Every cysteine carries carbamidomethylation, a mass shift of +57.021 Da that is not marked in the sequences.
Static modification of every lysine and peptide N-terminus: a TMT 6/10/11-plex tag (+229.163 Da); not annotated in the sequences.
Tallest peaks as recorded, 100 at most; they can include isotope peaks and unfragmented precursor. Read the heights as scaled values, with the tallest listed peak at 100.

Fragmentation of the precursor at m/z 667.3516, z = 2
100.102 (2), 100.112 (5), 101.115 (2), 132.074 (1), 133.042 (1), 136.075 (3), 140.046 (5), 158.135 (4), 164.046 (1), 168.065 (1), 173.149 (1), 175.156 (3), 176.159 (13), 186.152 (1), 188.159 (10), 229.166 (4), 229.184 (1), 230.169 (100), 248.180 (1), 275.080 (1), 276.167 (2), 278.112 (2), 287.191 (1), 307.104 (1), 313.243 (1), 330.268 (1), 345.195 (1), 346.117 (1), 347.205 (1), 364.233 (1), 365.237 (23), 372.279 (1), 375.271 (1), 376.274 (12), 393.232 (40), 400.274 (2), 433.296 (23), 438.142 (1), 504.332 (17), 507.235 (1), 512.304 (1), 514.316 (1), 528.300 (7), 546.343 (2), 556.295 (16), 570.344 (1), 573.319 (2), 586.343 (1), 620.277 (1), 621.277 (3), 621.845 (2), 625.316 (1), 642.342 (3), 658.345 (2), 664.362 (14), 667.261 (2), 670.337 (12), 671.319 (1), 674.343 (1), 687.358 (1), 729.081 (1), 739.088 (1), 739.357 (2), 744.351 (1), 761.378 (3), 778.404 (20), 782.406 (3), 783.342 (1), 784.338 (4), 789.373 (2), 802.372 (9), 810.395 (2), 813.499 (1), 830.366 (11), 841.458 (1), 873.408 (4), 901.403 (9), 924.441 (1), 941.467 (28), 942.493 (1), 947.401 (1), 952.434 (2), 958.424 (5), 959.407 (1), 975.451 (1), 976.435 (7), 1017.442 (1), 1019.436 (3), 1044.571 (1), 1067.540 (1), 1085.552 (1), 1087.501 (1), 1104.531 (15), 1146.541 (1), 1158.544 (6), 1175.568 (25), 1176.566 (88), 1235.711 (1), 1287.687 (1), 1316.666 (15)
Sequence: YYNCAGK (99%)
PTMs: only the fixed ones | Monoisotopic mass: 1332.6902 Da | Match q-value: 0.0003 | Protein: Lysosome-associated membrane glycoprotein 5 (NEMVEDRAFT_v1g232242, A7RTH6) | Protein positions: 173-179 | Precursor neutral mass: 1332.689 Da
Marked peaks: [(230.169, "cleaved tag"), (393.232, "b1"), (941.467, "y6"), (433.296, "y2"), (365.237, "a1"), (778.404, "y5"), (504.332, "y3"), (556.295, "b2"), (664.362, "y4"), (670.337, "b3"), (376.274, "y1"), (830.366, "b4"), (802.372, "a4"), (901.403, "b5"), (528.300, "a2"), (958.424, "b6"), (873.408, "a5"), (642.342, "a3"), (761.378, "y5-17"), (136.075, "Y immonium"), (658.345, "prec-18^2+"), (278.112, "internal YN"), (924.441, "y6-17"), (133.042, "C(cam) immonium"), (275.080, "internal NC"), (438.142, "internal YNC"), (346.117, "internal NCA")]

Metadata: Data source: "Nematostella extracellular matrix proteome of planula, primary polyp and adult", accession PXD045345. Derived from Nematostella vectensis. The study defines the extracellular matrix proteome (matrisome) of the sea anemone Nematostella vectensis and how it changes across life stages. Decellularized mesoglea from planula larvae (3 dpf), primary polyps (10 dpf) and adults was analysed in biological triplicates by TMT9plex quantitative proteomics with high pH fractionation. Conditions of this sample: material: decellularized mesoglea (extracellular matrix). Protein digestion was performed with trypsin. The instrument in this experiment was Q Exactive.